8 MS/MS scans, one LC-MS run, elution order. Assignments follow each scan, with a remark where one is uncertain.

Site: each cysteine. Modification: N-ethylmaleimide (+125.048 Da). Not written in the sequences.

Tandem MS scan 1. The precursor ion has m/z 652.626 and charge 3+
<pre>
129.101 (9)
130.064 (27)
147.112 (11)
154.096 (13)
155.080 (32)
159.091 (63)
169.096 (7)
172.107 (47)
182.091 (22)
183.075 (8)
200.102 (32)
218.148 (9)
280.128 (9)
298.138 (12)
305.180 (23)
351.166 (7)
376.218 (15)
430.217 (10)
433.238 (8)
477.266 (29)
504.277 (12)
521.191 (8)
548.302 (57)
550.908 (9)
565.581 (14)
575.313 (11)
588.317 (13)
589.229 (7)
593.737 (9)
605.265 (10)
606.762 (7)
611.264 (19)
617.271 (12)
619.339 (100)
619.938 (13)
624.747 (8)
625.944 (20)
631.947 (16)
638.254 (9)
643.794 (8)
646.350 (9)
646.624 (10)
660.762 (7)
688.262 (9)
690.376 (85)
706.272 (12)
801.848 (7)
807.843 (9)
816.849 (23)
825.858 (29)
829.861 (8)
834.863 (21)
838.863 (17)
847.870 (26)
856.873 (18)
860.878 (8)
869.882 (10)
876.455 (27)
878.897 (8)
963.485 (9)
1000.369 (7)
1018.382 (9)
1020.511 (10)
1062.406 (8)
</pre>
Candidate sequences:
1. QAPAEGQTEGSWAAATASAK with an aluminium ion in place of three protons (+23.958 Da); the site is not settled 90%
Labelled peaks: y1 147.11; y2 218.15; y3 305.18; y4 376.22; y5 477.27; y6 548.30; y7 619.34; y8 690.38; y9 876.46; y10 963.49; y11 1020.51; b2 200.10; b5 521.19; b7 706.27; y1-H2O 129.10; y9-NH3 2+ 430.22; y18-H2O 2+ 869.88; b2-H2O 182.09; b2-NH3 183.08; b3-NH3 280.13; b4-NH3 351.17; b7-H2O 688.26; b11-H2O 1062.41; a2 172.11; prec-H2O 3+ 646.62; AP internal 169.10; immonium W 159.09

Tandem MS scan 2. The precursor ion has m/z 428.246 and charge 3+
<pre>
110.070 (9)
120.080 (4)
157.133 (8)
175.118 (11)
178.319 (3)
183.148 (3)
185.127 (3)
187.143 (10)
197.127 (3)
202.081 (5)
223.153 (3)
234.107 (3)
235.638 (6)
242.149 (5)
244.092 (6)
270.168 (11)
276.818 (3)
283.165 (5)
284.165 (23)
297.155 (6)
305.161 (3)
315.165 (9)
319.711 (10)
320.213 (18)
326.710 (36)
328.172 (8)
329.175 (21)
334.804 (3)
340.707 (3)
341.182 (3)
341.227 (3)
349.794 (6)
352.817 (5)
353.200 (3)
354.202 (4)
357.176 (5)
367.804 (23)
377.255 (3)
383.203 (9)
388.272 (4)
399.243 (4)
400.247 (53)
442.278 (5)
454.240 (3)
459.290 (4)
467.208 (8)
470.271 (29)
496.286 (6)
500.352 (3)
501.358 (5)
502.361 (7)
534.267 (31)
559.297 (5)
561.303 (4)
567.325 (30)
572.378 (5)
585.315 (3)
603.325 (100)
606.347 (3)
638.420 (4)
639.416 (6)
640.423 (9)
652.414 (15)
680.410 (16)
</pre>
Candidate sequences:
1. ALREPLPT(-18.01)TFR 45%
2. ALREPLPTT(-18.01)FR 45%
Labelled peaks (first sequence): y1 175.12; y5 603.33; y10 2+ 606.35; b2 185.13; b3 341.23; b4 470.27; b4 2+ 235.64; b5 567.33; b5 2+ 284.17; b6 680.41; b6 2+ 340.71; y2-NH3 305.16; y5-H2O 585.32; a2 157.13; a4 442.28; a6 652.41; REP internal 383.20; LREP internal 496.29; immonium F 120.08

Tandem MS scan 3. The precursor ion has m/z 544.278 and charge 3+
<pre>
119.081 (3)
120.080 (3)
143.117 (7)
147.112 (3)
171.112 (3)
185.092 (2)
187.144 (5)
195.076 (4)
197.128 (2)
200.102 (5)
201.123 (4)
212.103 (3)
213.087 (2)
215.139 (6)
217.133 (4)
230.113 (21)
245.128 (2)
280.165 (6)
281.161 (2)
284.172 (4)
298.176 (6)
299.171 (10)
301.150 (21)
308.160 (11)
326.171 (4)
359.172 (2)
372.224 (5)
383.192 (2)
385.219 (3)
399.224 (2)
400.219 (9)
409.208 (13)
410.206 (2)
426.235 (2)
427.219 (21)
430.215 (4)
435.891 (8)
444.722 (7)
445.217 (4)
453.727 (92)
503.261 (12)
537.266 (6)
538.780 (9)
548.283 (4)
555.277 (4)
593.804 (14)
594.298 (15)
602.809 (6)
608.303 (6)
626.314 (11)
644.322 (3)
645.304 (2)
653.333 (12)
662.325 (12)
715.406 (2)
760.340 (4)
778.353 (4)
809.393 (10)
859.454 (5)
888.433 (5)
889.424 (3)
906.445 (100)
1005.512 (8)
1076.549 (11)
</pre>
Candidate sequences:
1. (-18.01)-ETITQAVPFNYTHK 75%
2. other 25%
Labelled peaks: y1 147.11; y2 284.17; y3 385.22; y4 548.28; y5 662.33; y6 809.39; y7 906.45; y7 2+ 453.73; y8 1005.51; y8 2+ 503.26; y9 1076.55; y9 2+ 538.78; y10 2+ 602.81; y11 2+ 653.33; y11 3+ 435.89; b2 213.09; b3 326.17; b4 427.22; b5 555.28; b6 626.31; y5-NH3 645.30; y7-H2O 888.43; y7-NH3 889.42; y7-H2O 2+ 444.72; y7-NH3 2+ 445.22; y10-H2O 2+ 593.80; y10-NH3 2+ 594.30; b2-H2O 195.08; b3-H2O 308.16; b4-H2O 409.21; b5-H2O 537.27; b6-H2O 608.30; a2 185.09; a3 298.18; a4 399.22; AV-CO internal 143.12; AV internal 171.11; TI-CO internal 187.14; VP internal 197.13; QA internal 200.10; TQ-H2O internal 212.10; TI internal 215.14; PF-CO internal 217.13; TQ internal 230.11; PF internal 245.13; QAV internal 299.17; TQA internal 301.15; PFN internal 359.17; TQAV internal 400.22; PFNYTH internal 760.34; immonium F 120.08

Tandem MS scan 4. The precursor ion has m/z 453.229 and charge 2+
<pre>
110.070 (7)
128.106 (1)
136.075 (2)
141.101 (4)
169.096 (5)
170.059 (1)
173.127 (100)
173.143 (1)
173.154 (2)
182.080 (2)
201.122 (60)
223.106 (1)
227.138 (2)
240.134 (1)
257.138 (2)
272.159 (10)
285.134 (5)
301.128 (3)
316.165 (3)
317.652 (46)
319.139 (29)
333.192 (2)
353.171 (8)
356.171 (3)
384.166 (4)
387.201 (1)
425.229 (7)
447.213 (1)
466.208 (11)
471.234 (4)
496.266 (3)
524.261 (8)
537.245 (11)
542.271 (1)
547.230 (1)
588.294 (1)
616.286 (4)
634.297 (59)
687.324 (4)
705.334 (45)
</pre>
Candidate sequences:
1. SLAPAFHY 99%
Matched intensity: 89% | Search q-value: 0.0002
Labelled peaks: y1 182.08; y2 319.14; y3 466.21; y4 537.25; y5 634.30; y5 2+ 317.65; y6 705.33; y6 2+ 353.17; b2 201.12; b3 272.16; y2-H2O 301.13; a2 173.13; AP-CO internal 141.10; AP internal 169.10; APA internal 240.13; FH-CO internal 257.14; FH internal 285.13; PAF internal 316.17; AFH internal 356.17; APAF internal 387.20; immonium H 110.07; immonium Y 136.08

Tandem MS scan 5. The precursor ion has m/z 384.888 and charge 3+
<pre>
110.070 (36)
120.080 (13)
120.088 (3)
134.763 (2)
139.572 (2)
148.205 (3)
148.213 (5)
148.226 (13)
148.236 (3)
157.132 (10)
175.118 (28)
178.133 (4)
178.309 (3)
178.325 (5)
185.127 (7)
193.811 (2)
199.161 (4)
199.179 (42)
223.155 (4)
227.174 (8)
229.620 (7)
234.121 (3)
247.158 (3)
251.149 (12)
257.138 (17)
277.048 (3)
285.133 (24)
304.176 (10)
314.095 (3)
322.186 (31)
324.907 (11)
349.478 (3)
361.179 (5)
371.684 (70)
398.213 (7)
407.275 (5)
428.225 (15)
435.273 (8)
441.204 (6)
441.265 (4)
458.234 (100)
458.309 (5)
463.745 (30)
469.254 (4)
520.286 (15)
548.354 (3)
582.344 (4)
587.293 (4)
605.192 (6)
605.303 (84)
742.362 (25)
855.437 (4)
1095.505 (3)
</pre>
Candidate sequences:
1. LLALHFPADR 99%
Matched intensity: 84% | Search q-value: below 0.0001 | Protein match: 3'(2'),5'-bisphosphate nucleotidase (FGENESH: predicted gene_13.209, A0A0K3CNG3)
Labelled peaks: y1 175.12; y3 361.18; y4 458.23; y4 2+ 229.62; y5 605.30; y6 742.36; y6 2+ 371.68; y7 855.44; y7 2+ 428.23; y8 2+ 463.75; y9 2+ 520.29; b2 227.17; b5 548.35; y4-NH3 441.20; y5-H2O 587.29; a2 199.18; LA-CO internal 157.13; LA internal 185.13; LH-CO internal 223.16; LH internal 251.15; HF-CO internal 257.14; HF internal 285.13; ALH internal 322.19; LALH internal 435.27; ALHF internal 469.25; immonium H 110.07; immonium F 120.08

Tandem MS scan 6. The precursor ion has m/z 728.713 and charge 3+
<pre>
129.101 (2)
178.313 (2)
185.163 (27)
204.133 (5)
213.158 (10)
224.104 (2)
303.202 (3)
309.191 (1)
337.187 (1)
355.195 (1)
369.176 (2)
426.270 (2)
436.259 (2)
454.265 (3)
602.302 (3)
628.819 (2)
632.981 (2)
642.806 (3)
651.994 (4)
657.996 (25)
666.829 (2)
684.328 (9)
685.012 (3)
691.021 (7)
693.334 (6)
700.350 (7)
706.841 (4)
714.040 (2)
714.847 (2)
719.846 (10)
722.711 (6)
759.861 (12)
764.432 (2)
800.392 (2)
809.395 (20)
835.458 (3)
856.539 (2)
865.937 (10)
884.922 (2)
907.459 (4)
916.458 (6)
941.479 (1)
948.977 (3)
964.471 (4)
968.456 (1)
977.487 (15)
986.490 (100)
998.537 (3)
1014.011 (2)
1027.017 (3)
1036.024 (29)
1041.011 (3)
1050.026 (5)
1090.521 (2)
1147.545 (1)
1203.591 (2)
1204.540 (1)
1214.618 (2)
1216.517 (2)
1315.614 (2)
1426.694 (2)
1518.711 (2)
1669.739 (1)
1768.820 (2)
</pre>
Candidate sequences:
1. IVGT(-18.01)TIVWEGERDTVNEVGK 45%
2. IVGTT(-18.01)IVWEGERDTVNEVGK 45%
Labelled peaks (first sequence): y2 204.13; y3 303.20; y11 1203.59; y11 2+ 602.30; y12 2+ 666.83; y13 1518.71; y13 2+ 759.86; y14 2+ 809.40; y15 2+ 865.94; y16 2+ 916.46; y18 2+ 986.49; y18 3+ 658.00; y19 2+ 1036.02; y19 3+ 691.02; b2 213.16; b5 454.27; b17 2+ 941.48; y1-H2O 129.10; y12-NH3 1315.61; y14-H2O 2+ 800.39; y16-H2O 2+ 907.46; y17-H2O 2+ 948.98; y18-H2O 2+ 977.49; y19-H2O 2+ 1027.02; b5-H2O 436.26; a2 185.16; a5 426.27; prec-H2O 3+ 722.71; GT(-18.01)TI internal 355.20

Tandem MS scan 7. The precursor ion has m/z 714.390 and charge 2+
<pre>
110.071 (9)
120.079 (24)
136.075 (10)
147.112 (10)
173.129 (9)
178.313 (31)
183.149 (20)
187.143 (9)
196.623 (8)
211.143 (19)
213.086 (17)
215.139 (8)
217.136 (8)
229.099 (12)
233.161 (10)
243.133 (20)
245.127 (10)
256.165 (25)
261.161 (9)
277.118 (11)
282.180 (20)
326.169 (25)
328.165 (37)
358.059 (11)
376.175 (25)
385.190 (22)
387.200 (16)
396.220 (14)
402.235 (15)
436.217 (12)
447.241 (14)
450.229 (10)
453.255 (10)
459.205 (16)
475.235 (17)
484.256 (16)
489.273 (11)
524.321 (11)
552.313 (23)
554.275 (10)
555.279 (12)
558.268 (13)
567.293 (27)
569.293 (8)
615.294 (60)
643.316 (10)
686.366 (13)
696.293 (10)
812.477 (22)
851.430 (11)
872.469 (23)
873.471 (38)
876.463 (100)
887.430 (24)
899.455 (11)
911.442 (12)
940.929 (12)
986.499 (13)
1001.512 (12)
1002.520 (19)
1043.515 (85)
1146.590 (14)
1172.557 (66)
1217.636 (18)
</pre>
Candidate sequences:
1. PLANGVPIGAIMM(+15.99)K 35%
2. PLANGVPIGAIM(+15.99)MK 30%
3. other 35%
Labelled peaks (first sequence): y1 147.11; y8 876.46; y11 1146.59; y12 1217.64; b2 211.14; b3 282.18; b4 396.22; b6 552.31; y2-NH3 277.12; b5-NH3 436.22; b10-NH3 873.47; a2 183.15

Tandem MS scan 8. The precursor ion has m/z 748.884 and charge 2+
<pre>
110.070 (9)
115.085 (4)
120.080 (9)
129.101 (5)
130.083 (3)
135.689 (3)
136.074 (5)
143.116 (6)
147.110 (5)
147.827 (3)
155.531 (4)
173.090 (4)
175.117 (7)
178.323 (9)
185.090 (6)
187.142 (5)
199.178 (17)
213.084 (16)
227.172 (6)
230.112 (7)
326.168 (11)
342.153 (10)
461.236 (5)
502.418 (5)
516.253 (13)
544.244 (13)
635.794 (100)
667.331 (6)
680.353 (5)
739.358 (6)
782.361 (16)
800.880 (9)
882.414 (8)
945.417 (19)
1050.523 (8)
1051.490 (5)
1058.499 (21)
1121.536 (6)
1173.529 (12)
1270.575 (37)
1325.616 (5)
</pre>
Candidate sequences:
1. LIPDLYDETYVR 99%
Matched intensity: 62% | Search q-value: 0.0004
Labelled peaks: y1 175.12; y5 667.33; y6 782.36; y7 945.42; y8 1058.50; y9 1173.53; y10 1270.58; y10 2+ 635.79; b2 227.17; a2 199.18; PD-CO internal 185.09; PD internal 213.08; IPD internal 326.17; immonium Y 136.07

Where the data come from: Species listed for the study: Yarrowia lipolytica and Rhodotorula toruloides. Sample details: strain: IFO0880; material: cells; method: label-free data-dependent acquisition, Orbitrap Fusion Lumos. Protein digestion was performed with trypsin. MS2 fragmentation method: HCD.